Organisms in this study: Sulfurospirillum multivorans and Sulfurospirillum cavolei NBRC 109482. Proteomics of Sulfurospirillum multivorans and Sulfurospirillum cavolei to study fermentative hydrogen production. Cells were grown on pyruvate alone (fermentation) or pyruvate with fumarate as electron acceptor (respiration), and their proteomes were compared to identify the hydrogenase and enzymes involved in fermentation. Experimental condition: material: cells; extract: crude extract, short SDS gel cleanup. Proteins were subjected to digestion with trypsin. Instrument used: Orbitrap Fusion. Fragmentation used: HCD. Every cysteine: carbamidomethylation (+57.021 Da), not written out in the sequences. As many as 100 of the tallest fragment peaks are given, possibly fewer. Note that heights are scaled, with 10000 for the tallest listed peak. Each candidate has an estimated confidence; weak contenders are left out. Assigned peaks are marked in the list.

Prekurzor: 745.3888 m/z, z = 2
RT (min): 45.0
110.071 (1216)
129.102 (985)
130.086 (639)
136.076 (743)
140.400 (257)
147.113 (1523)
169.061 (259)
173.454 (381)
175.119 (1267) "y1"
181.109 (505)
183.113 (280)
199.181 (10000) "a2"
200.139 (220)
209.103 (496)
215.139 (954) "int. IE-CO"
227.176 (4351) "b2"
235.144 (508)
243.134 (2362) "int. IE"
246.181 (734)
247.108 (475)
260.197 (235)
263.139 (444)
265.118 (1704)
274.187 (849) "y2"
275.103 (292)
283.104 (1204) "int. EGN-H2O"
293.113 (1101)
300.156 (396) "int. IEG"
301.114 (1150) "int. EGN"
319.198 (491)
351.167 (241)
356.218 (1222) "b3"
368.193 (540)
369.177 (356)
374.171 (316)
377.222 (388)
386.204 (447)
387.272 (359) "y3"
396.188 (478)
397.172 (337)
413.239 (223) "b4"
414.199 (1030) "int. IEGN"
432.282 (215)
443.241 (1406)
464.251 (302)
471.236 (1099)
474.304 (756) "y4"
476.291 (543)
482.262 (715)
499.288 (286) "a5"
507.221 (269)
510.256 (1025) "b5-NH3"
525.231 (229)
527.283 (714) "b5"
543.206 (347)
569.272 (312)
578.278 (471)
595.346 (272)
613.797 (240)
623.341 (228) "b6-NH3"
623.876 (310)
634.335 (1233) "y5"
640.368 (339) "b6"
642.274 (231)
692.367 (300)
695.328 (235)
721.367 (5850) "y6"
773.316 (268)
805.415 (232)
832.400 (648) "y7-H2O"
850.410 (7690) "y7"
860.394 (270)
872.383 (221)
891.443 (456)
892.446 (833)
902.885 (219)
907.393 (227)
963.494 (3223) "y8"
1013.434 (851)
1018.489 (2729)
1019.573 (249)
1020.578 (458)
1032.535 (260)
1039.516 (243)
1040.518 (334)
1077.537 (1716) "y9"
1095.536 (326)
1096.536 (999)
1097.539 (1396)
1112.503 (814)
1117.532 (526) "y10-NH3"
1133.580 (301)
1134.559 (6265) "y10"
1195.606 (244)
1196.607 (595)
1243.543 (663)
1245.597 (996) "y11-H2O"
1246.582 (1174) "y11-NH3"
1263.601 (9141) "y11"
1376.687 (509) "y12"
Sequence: IIEGNLESCSIVR
Match confidence: 99%
Protein's organism: Sulfurospirillum multivorans
Stretches of unproven order: none